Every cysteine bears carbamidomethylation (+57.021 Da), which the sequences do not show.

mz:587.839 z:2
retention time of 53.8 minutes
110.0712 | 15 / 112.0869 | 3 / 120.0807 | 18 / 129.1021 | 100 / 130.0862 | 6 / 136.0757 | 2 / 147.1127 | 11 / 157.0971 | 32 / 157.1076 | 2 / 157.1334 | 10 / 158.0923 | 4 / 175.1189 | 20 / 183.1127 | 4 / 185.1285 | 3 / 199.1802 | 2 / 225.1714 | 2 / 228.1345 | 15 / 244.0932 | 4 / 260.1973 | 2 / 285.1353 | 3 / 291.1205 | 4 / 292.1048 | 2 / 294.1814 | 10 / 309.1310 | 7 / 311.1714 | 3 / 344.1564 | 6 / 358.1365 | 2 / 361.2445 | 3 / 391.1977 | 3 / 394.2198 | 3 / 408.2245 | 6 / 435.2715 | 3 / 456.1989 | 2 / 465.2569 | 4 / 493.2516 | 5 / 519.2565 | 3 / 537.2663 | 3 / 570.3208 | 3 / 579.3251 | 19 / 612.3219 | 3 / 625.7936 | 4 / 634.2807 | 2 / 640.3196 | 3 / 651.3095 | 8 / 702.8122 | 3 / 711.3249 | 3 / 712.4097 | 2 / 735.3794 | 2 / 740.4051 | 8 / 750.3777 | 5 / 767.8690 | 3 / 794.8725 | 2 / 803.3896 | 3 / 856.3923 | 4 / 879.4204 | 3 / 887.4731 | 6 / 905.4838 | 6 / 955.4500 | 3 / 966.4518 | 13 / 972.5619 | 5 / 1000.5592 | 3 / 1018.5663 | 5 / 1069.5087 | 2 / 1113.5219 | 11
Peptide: RIGIGNEFIR, probability 99%
Mods: none
Formula: C52H87N17O14
Calculated monoisotopic mass: 1173.6618 Da
Share of listed intensity explained: 23%
Backbone bonds with an ion: 6 of 9
Measured neutral mass: 1173.663 Da
Fragment matches: 175.1189: y1; 579.3251: precursor-NH3^2; 120.0807: imm(F); 740.4051: b7; 887.4731: b8; 905.4838: y8; 972.5619: a9; 1018.5663: y9; 158.0923: y1-NH3; 112.0869: imm(R-NH3); 435.2715: y3; 1000.5592: b9; 735.3794: y6; 157.1076: y1-H2O; 712.4097: a7
Probable second peptide in the scan: GVALGNHFSEVNENFK (3+), giving 147.1127: y1; 157.0971: b2; 228.1345: b3; 294.1814: y2; 408.2245: y3; 537.2663: y4; 651.3095: y5; 750.3777: y6; 879.4204: y7; 966.4518: y8; 1113.5219: y9

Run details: The protein sample was treated with trypsin for digestion. Instrument and fragmentation method: Orbitrap Exploris 480, HCD.